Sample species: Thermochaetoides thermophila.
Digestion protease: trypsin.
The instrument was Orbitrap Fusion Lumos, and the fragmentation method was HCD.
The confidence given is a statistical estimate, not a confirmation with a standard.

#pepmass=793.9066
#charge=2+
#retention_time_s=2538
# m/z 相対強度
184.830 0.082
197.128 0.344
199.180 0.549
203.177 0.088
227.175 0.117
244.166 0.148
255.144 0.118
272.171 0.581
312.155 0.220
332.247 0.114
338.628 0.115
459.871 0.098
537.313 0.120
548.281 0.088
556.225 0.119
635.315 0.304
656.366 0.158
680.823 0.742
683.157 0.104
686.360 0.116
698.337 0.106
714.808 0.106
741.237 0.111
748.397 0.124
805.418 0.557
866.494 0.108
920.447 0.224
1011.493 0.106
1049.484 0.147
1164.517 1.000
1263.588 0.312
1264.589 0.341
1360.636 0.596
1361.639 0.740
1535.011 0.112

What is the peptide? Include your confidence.
IIPVDEDGLSFEPR
Posterior probability: 0.99

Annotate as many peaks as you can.
| m/z | ion |
|---|---|
| 197.128 | internal PV |
| 199.180 | a2 |
| 227.175 | b2 |
| 255.144 | y2-17 |
| 272.171 | y2 |
| 312.155 | internal PVD |
| 548.281 | y4 |
| 556.225 | internal PVDED |
| 635.315 | y5 |
| 680.823 | y12^2+ |
| 748.397 | y6 |
| 805.418 | y7 |
| 920.447 | y8 |
| 1049.484 | y9 |
| 1164.517 | y10 |
| 1263.588 | y11 |
| 1264.589 | y11 isotope |
| 1360.636 | y12 |
| 1361.639 | y12 isotope |